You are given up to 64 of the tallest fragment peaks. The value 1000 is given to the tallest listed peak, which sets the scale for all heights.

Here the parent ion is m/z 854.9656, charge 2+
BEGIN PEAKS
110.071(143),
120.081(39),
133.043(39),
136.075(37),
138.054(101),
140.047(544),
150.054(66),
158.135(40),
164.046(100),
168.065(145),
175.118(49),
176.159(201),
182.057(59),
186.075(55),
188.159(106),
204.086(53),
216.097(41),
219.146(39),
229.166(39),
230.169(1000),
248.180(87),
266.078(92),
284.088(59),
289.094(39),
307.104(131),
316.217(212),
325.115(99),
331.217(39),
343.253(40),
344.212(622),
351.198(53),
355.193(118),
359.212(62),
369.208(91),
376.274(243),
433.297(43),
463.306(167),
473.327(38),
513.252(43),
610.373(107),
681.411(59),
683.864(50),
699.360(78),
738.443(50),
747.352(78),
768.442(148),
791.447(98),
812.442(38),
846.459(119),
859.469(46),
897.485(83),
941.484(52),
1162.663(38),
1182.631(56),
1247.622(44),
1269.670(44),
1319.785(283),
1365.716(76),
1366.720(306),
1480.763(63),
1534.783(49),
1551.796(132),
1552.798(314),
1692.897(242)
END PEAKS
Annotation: {"y1": 376.27, "y2": 463.31, "y3": 610.37, "y4": 681.41, "y5": 768.44, "y6": 897.49, "y11": 1365.72, "b1": 344.21, "b5": 699.36, "b6": 812.44, "b7": 941.48, "a1": 316.22, "F immonium": 120.08, "whole tag": 230.17}
Suggested sequence: [TMT6plex]-NPSGNLESAFSK[TMT6plex], high, 99%
PTMs: a TMT 6/10/11-plex tag on the N-terminus and a TMT 6/10/11-plex tag on K12
Chemical formula: C69[13C]8H123N17[15N]2O24
Intensity explained: 37%
Backbone bonds with an ion: 8 of 11
Protein match: Uncharacterized protein (NEMVEDRAFT_v1g179187, A7RL17)
Residues: 205-216
Protein's organism: Nematostella vectensis
Residues whose order the peaks leave open: P2-N5

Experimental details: In terms of species, the sample is from Nematostella vectensis. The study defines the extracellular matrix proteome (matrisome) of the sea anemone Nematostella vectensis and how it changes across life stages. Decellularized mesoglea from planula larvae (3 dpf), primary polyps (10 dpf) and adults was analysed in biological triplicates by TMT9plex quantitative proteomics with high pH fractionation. The proteins underwent trypsin digestion. Instrument used: Q Exactive.